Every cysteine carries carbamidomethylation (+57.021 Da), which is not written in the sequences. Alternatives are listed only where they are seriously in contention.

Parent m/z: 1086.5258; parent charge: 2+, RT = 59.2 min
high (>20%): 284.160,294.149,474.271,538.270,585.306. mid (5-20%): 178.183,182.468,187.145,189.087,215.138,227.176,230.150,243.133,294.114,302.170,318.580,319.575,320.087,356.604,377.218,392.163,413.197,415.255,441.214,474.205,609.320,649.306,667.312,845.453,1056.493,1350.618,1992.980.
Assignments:
y2 +M(ox)K: 294.15
y3 +F: 441.21
y4 +P: 538.27
y5 +E: 667.31
b2 +ST: 189.09
b3 +I: 302.17
b4 +L: 415.26
y2-CH4SO: 230.15
y3-CH4SO: 377.22
y4-CH4SO: 474.27
y5-H2O: 649.31
y11-CH4SO: 1350.62
b3-H2O: 284.16
int. TI-CO: 187.15
int. TI: 215.14
int. IL: 227.18
int. LE: 243.13
int. PFM(ox): 392.16
Likeliest peptide: STILETLDNEFELEPFM(ox)K, fairly high
Modifications: oxidation on M17
Formula: C97H150N20O34S
Theoretical neutral mass: 2171.0344 Da
Mass error: +1.2 ppm
Matched intensity: 76%
Backbone bonds with an ion: 7 of 17
From protein: eIF-2-alpha kinase activator GCN1 (GCN1, P33892)

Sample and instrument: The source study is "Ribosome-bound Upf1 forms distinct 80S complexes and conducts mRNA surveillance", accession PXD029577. This sample is of Saccharomyces cerevisiae origin. Experimental condition: method: Orbitrap Fusion Lumos, C-terminal FLAG tag dataset. Protease used: trypsin.